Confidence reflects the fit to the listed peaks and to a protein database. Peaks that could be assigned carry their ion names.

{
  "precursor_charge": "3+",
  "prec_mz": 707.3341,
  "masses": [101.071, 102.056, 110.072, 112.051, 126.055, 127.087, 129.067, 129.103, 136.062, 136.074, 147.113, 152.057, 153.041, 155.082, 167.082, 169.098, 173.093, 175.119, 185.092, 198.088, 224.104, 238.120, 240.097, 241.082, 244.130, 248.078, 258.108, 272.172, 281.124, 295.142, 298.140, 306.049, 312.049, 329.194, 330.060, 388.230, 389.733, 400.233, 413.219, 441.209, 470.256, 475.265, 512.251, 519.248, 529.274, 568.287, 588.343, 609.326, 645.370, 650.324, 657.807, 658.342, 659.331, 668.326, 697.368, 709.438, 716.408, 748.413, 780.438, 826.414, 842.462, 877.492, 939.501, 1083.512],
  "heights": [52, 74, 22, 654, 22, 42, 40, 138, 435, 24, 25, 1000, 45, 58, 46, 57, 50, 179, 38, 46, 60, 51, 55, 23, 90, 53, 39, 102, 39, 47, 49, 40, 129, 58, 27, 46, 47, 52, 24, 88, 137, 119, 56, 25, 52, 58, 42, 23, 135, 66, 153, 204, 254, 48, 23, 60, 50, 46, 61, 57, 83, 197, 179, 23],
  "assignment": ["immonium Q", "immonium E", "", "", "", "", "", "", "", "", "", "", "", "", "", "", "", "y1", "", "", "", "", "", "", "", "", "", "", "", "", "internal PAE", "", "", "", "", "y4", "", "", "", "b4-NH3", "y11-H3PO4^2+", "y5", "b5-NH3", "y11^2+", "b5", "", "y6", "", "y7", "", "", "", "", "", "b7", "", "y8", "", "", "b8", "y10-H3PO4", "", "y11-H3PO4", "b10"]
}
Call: KTNNAPAEEQPGS(ph)AGLSAAAR
Est. probability: 0.90
PTMs: phosphorylation on S13 | Formula: C83H139N28O35P | Calculated monoisotopic mass: 2118.9695 Da | Cleavages seen: 10 of 20 | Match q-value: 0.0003 | Protein: Mapkkk cascade protein kinase regulator ste50 (ty-1, Q7RXY9) | Residues: 447-467 | Measured neutral mass: 2118.980 Da | Stretches of unproven order: K1-A5, P6-A7, E9-Q10, P11-S13

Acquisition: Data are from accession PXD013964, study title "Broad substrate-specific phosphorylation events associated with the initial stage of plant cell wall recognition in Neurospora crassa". Species of origin: Neurospora crassa. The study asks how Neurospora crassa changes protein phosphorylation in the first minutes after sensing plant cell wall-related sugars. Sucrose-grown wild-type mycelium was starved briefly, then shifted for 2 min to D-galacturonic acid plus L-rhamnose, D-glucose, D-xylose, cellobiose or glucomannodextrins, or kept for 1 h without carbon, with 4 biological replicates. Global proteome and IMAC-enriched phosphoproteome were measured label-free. Conditions of this sample: strain: FGSC 2489; genotype: wild type; medium: Vogel's salts, pre-grown on 2% sucrose; treatment: D-glucose; dose: 2 mM; time: 2 minute; extract: IMAC phosphopeptide enrichment. Enzyme used for proteolysis: trypsin. Data acquired on Q Exactive.